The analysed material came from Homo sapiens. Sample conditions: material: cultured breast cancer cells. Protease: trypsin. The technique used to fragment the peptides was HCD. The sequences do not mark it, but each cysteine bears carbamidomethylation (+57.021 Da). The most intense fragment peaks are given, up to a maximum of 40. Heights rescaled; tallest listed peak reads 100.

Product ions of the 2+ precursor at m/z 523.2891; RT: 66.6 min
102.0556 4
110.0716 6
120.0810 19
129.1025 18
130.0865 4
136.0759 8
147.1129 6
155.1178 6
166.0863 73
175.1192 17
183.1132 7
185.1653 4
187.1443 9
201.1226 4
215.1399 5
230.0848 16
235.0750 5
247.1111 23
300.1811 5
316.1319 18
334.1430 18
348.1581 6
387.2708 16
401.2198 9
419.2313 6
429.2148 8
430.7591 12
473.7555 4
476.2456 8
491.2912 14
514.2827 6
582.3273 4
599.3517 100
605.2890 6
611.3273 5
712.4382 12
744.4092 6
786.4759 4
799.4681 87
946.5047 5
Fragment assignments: 175.1192 = y1; 387.2708 = y3; 599.3517 = y5; 300.1811 = y5++; 712.4382 = y6; 799.4681 = y7; 946.5047 = y8; 473.7555 = y8++; 247.1111 = b2; 334.1430 = b3; 582.3273 = y5-NH3; 183.1132 = b2-CH4SO; 316.1319 = b3-H2O; 429.2148 = b4-H2O; 491.2912 = prec-CH4SO++; 514.2827 = prec-H2O++; 201.1226 = internal SI; 235.0750 = internal M(+15.99)S; 348.1581 = internal M(+15.99)SI
Proposed sequence: VM(+15.99)SIPDVIR (prob. 99%)
PTMs: oxidation on M2
Molecular formula: C45H80N12O14S
Backbone bonds with an ion: 6 of 8
Neutral mass: 1044.564 Da